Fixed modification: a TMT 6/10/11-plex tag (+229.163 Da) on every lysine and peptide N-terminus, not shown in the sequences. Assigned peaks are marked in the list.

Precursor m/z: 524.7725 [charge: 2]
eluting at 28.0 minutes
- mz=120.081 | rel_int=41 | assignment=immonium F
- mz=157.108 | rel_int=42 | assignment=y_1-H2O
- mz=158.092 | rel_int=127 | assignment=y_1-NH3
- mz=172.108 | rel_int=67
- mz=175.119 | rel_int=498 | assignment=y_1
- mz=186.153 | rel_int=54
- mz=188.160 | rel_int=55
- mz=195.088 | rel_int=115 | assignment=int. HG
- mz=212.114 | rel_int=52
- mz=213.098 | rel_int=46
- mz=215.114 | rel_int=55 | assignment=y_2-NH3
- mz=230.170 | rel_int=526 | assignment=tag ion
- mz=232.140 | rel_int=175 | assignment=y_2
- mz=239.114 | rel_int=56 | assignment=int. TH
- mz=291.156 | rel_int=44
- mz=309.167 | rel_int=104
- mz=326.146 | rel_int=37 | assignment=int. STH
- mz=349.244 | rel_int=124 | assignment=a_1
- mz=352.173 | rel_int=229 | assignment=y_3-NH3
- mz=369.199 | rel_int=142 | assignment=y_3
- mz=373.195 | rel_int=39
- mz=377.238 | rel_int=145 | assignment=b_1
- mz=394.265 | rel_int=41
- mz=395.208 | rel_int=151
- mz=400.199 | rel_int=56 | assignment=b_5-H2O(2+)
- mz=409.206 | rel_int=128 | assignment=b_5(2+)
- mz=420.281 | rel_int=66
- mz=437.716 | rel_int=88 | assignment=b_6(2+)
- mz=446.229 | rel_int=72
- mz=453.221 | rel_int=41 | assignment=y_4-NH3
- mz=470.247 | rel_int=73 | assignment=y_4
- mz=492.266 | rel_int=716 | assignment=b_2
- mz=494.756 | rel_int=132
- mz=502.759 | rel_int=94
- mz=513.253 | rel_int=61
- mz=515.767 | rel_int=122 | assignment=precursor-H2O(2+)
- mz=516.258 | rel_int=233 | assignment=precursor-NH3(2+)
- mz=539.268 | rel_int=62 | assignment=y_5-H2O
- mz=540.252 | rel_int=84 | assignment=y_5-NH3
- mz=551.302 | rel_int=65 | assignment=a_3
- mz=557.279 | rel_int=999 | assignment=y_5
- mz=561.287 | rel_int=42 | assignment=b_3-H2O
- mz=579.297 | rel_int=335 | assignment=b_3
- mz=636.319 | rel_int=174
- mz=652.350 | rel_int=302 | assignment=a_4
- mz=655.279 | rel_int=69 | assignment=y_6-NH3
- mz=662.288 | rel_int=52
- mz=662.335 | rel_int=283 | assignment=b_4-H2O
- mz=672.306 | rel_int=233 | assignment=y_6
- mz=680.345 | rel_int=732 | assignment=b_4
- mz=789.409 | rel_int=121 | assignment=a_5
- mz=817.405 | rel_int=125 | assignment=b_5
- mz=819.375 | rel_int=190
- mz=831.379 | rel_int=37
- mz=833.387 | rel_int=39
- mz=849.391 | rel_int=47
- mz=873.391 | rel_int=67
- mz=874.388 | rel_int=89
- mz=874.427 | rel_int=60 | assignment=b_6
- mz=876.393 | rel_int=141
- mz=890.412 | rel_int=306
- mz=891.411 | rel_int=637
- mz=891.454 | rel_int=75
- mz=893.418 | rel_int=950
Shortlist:
* FDSTHGR (99%)
Formula: C42[13C]4H70N13[15N]O14
Calculated monoisotopic mass: 1047.5300 Da
Precursor mass error: +0.4 ppm
Intensity explained: 65%
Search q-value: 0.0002

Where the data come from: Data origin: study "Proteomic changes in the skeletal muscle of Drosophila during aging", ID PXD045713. Sample: Drosophila melanogaster. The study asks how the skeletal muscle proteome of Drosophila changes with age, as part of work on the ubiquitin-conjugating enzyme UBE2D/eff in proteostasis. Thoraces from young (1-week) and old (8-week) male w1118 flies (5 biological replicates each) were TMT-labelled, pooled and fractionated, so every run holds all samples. Sample conditions: run type: fraction series; strain: w1118; material: thorax (skeletal muscle), male; mixed conditions: age 1 week and 8 weeks; fraction: 14. Enzyme used for proteolysis: trypsin. Recorded with HCD fragmentation (instrument: Orbitrap Fusion).